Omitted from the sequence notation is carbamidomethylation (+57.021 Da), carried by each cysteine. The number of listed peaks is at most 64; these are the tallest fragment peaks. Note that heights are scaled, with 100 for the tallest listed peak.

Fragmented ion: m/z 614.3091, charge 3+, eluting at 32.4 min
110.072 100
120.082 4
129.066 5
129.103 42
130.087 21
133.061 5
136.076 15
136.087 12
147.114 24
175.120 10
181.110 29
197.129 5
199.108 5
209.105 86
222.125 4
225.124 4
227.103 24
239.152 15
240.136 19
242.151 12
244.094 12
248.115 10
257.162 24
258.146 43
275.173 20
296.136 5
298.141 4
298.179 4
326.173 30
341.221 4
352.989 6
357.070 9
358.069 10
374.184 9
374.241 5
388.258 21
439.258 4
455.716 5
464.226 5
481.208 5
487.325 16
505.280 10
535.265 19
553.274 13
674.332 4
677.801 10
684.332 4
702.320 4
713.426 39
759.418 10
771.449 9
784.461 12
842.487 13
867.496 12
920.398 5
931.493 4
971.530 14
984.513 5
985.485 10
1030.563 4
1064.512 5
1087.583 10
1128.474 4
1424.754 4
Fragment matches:
| m/z | ion |
|---|---|
| 147.114 | y1 +K |
| 275.173 | y2 +Q |
| 388.258 | y3 +L |
| 487.325 | y4 +V |
| 713.426 | y6 +PE |
| 784.461 | y7 +A |
| 931.493 | y8 +M[+15.9949] |
| 209.105 | b2 +HA |
| 296.136 | b3 +S |
| 553.274 | b6 +VGT |
| 374.184 | b8 2+ +HG |
| 455.716 | b9 2+ +Y |
| 677.801 | b13 2+ |
| 129.103 | y1-H2O |
| 130.087 | y1-NH3 |
| 257.162 | y2-H2O |
| 258.146 | y2-NH3 |
| 867.496 | y8-CH4SO |
| 1030.563 | y9-CH4SO |
| 1087.583 | y10-CH4SO |
| 535.265 | b6-H2O |
| 181.110 | a2 |
| 199.108 | int PE-CO |
| 227.103 | int PE |
| 242.151 | int LQ |
| 298.141 | int APE |
| 326.173 | int PEV |
| 341.221 | int VLQ |
| 439.258 | int PEVL |
| 110.072 | Imm-H |
| 136.076 | Imm-Y |
Candidate: HASVGTHGYM[+15.9949]APEVLQK
ID confidence: 0.99
Modifications: oxidation on M10 | Calculated monoisotopic mass: 1839.8938 Da | Precursor error: +6.4 ppm | Matched intensity: 73% | Order taken from the database: H1-A2, V4-T6, H7-G8, P12-E13

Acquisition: The sample was sourced from Homo sapiens. The fragments were produced by HCD.